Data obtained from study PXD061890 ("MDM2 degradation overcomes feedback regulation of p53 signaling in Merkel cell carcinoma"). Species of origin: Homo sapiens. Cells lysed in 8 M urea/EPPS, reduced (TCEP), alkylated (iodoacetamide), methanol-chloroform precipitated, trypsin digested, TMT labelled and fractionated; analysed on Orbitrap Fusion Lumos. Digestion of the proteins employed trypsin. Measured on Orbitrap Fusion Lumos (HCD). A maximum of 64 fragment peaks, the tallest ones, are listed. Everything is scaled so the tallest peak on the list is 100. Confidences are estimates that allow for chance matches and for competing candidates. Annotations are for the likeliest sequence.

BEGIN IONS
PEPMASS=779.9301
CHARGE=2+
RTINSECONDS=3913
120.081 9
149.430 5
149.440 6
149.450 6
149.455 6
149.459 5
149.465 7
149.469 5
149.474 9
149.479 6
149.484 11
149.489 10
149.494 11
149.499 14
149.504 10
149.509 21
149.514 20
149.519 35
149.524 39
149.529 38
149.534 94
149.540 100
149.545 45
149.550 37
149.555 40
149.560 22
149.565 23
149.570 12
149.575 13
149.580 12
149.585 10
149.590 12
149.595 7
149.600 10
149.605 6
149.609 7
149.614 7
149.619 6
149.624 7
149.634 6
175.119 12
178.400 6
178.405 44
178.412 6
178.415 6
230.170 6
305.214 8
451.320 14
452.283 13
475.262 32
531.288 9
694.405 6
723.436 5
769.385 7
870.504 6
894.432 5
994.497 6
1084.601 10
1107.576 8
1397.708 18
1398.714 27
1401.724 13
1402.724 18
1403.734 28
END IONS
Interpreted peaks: y_1+ = 175.12 | y_4+ = 475.26 | y_9+ = 994.50 | y_10+ = 1107.58 | b_1+ = 452.28 | b_4+ = 723.44 | b_5+ = 870.50 | b_7+ = 1084.60 | immonium F = 120.08 | whole tag = 305.21
Peptide: [TMTpro]-FLSAFVDTAQR
Match confidence: favoured, 80%
Not ruled out: none